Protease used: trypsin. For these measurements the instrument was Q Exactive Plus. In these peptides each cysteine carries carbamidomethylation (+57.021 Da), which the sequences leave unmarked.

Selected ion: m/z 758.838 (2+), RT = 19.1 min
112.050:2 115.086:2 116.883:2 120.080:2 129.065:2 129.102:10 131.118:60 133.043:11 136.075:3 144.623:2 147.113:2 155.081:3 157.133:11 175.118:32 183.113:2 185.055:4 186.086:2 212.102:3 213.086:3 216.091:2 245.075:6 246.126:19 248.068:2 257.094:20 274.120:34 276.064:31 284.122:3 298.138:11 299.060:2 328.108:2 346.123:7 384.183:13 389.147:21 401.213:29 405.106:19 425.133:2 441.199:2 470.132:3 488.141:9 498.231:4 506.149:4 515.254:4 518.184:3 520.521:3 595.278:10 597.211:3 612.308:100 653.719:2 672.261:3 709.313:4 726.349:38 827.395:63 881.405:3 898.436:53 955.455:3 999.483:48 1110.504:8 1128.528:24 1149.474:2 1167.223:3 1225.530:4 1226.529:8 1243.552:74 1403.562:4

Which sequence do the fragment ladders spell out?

Taking the precursor at m/z 758.838 with its charge of 2+, we get a neutral mass of 1515.661 Da.

y series, C-terminal end first, starting from the mass of water plus a proton (19.018):
y1 175.118: +156.100 = R
y3 401.213: +226.095 = a gap (could be E + P, in either order)
y4 515.254: +114.041 = N
y5 612.308: +97.054 = P
y6 726.349: +114.041 = N
y7 827.395: +101.046 = T
y8 898.436: +71.041 = A
y9 999.483: +101.047 = T
y10 1128.528: +129.045 = E
y11 1243.552: +115.024 = D
The last y ion falls 273.12 short of MH+, which corresponds to a gap (could be C(+57.02) + L/I, or S + W, in either order)

b ladder (N-terminus first), start = proton (1.007):
b2 274.120: +273.113 = a gap (could be C(+57.02) + L/I, or S + W, in either order)
b3 389.147: +115.027 = D
b4 518.184: +129.037 = E

The steps fix <273.113>DETATNPN<226.095>R, where a mass stands for residues that they leave open.

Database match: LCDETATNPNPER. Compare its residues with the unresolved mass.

The gap of 273.113 is LC(cam), calculated 273.115.
The gap of 226.095 is PE, calculated 226.095.
The peptide's calculated mass is 1515.662 Da.

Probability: 0.99
Explained peaks:
| m/z | ion |
|---|---|
| 175.12 | y1 +R |
| 401.21 | y3 +PE |
| 515.25 | y4 +N |
| 612.31 | y5 +P |
| 726.35 | y6 +N |
| 827.40 | y7 +T |
| 898.44 | y8 +A |
| 999.48 | y9 +T |
| 1128.53 | y10 +E |
| 1243.55 | y11 +D |
| 1403.56 | y12 +C |
| 274.12 | b2 +LC |
| 389.15 | b3 +D |
| 518.18 | b4 +E |
| 384.18 | y3-17 |
| 498.23 | y4-17 |
| 595.28 | y5-17 |
| 709.31 | y6-17 |
| 881.41 | y8-17 |
| 441.20 | y8-17^2 |
| 1110.50 | y10-18 |
| 1225.53 | y11-18 |
| 1226.53 | y11-17 |
| 672.26 | b6-18 |
| 246.13 | a2 |
| 212.10 | int. NP |
| 245.08 | int. DE |
| 248.07 | int. CD-28 |
| 276.06 | int. CD |
| 346.12 | int. DET |
| 405.11 | int. CDE |
| 506.15 | int. CDET |
| 133.04 | imm C(cam) |